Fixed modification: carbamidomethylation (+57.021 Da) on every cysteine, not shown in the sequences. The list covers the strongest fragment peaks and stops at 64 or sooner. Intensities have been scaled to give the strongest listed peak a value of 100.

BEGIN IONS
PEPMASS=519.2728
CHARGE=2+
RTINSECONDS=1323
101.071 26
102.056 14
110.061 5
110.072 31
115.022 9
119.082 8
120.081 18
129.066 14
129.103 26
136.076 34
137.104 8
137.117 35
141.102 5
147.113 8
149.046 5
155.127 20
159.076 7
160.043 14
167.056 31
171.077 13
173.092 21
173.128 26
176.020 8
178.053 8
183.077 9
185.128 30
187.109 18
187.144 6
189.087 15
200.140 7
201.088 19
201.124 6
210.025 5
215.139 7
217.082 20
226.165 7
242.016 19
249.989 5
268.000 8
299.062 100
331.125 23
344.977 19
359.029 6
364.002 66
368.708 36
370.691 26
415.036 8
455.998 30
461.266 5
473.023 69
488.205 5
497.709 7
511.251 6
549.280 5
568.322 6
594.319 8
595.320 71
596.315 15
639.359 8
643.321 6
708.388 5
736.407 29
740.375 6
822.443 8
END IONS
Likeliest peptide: EATPAENVAK[+8.0142]
Probability correct: 0.90
Modifications: a heavy SILAC label on K10
Calculated monoisotopic mass: 1036.5280 Da
Error: +2.9 ppm
Backbone bonds with an ion: 6 of 9
Neutral mass: 1036.531 Da
Order not shown by the fragments: E1-A2, E6-V8
Peak annotations:
  155.127 y1
  226.165 y2
  568.322 y5
  639.359 y6
  736.407 y7
  368.708 y7++
  201.088 b2
  137.117 y1-H2O
  183.077 b2-H2O
  102.056 a1
  173.092 a2

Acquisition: The sample: organism: Homo sapiens; hepatitis C virus; strain: Huh7.5; material: cell lysate streptavidin pull-down; extract: biotinylated proteins, streptavidin enrichment, in-gel trypsin digest. Peptides were generated by digestion with trypsin. The spectra come from Q Exactive, and fragmentation was by HCD.